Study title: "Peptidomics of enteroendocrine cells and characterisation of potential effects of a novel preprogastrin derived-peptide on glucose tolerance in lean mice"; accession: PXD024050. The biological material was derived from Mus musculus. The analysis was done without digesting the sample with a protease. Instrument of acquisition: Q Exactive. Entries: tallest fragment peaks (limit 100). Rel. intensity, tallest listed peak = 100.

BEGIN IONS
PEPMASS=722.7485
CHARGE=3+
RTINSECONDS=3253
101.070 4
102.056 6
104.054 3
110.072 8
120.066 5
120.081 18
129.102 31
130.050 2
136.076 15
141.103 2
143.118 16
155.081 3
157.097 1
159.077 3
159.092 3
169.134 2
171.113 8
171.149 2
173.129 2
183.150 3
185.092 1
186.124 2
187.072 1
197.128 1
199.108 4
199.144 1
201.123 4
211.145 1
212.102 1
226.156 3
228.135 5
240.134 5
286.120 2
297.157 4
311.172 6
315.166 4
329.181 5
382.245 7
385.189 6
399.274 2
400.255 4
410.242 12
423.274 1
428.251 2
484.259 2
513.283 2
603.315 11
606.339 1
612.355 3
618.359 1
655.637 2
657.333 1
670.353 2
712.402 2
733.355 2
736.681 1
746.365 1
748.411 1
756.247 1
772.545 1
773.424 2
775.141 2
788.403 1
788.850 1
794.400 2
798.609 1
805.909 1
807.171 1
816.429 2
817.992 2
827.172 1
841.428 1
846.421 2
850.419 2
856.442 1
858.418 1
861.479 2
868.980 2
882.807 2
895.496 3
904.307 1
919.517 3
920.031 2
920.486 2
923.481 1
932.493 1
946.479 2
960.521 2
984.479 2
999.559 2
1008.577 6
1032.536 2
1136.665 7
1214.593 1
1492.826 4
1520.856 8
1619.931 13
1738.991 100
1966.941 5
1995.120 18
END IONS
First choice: GIGTVPVGRVETGVLKPGMVVT
Posterior probability: 0.90
Monoisotopic mass: 2165.2242 Da
Explained intensity: 52%
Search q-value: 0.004
Protein match: Elongation factor 1-alpha 1 (Eef1a1, P10126)
Order taken from the database: G1-I2, P6-K16, P17-V21
Annotated peaks:
y1 120.07
y6 603.32
y17 1738.99
b2 171.11
b3 228.14
b4 329.18
b5 428.25
y1-18 102.06
y2-18 201.12
y17-17(2+) 861.48
b4-18 311.17
b5-18 410.24
a2 143.12
a5 400.26
VG-28 internal 129.10
PG internal 155.08
VG internal 157.10
GT internal 159.08
VP-28 internal 169.13
VV-28 internal 171.15
VP internal 197.13
VV internal 199.14
KP internal 226.16
PGM internal 286.12
PGMV internal 385.19
PGMVV internal 484.26
imm M 104.05